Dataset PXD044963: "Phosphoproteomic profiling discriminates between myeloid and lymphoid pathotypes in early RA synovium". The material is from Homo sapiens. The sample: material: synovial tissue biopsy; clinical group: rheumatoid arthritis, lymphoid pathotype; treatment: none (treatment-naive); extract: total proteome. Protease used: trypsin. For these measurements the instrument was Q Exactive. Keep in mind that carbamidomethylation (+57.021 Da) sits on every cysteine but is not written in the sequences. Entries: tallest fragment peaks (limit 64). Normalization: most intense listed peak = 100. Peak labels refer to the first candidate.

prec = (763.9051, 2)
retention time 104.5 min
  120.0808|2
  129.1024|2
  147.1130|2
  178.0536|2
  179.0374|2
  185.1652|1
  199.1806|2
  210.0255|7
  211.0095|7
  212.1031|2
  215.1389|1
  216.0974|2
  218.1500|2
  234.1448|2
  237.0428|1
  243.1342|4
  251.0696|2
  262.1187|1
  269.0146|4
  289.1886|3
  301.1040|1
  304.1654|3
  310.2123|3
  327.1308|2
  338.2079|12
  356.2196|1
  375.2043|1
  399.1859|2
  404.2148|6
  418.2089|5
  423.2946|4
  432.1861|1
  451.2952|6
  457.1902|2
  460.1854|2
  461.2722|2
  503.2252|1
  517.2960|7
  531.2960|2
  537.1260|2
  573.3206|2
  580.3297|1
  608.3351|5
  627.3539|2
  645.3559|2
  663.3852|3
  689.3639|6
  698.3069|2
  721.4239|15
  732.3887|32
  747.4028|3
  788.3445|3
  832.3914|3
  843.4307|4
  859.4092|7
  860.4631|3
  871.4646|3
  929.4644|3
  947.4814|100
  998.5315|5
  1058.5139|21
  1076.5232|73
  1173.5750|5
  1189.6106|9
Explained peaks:
y1: 147.11
y2: 218.15
y3: 289.19
y4: 404.21
y5: 517.30
y6: 645.36
y7: 732.39
y9: 947.48
y10: 1076.52
y11: 1189.61
b3: 338.21
b4: 451.30
b5: 580.33
y1-18: 129.10
y6-18: 627.35
y8-17: 843.43
y9-18: 929.46
y10-18: 1058.51
a3: 310.21
a4: 423.29
LE-28 internal: 215.14
SQ internal: 216.10
LE internal: 243.13
LLE internal: 356.22
Likeliest peptide: (-17.03)-QLLLESQSQLDAAK
Probability correct: 0.99
Mods: cyclisation to pyroglutamate on the N-terminus | Elemental formula: C66H111N17O24 | Calculated monoisotopic mass: 1525.7988 Da | Bonds covered: 10 of 13 | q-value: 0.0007 | Observed mass: 1525.796 Da | Order not shown by the fragments: Q1-L3, S6-Q7